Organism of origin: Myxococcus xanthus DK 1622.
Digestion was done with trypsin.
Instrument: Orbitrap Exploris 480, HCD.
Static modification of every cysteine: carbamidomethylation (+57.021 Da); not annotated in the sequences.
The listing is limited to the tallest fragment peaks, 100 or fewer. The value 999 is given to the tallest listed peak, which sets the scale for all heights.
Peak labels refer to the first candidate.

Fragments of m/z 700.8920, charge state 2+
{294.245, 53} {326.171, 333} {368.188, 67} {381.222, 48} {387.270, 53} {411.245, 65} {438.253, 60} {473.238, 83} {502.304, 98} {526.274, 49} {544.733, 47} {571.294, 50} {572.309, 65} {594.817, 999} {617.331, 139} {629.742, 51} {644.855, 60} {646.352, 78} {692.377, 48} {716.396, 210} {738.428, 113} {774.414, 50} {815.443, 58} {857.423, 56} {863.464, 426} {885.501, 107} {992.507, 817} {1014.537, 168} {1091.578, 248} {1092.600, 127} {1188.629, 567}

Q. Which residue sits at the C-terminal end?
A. Arginine (R).

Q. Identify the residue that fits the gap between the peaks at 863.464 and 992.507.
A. The gap is 129.043, which matches glutamate (E), residue mass 129.043.

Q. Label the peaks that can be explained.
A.
- 387.270: y3 +VLR
- 502.304: y4 +D
- 617.331: y5 +D
- 716.396: y6 +V
- 863.464: y7 +F
- 992.507: y8 +E
- 1091.578: y9 +V
- 1188.629: y10 +P
- 594.817: y10++
- 692.377: p-NH3++
- 326.171: int(PVE)
- 473.238: int(PVEF)
- 572.309: int(PVEFV)

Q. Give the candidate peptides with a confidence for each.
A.
1. IVPVEFVDDVLR (secure)